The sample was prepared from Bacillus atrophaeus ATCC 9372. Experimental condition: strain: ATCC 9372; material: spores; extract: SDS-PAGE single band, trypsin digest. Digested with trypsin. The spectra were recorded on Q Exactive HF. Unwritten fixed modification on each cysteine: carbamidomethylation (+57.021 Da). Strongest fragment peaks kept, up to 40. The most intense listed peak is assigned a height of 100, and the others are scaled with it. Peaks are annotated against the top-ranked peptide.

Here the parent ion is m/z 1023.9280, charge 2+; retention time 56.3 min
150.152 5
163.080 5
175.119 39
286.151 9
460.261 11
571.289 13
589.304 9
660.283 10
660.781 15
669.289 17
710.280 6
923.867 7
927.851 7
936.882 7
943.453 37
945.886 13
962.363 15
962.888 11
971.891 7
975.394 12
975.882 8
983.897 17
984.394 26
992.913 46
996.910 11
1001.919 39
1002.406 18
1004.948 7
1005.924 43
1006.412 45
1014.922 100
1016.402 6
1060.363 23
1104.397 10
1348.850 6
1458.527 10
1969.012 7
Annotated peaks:
mz,ion
175.119,y1 +R
460.261,y3 +RE
589.304,y4 +E
943.453,y8
669.289,y11(2+) +QID(ca)
710.280,b7
1104.397,b10 +QID(ca)
286.151,y2-H2O
571.289,y4-H2O
660.283,y11-H2O(2+)
660.781,y11-NH3(2+)
1014.922,precursor-H2O(2+)
Best candidate: GTAMAYDQIDGAPEERER with a calcium ion in place of two protons (+37.947 Da); the site is not settled (40%)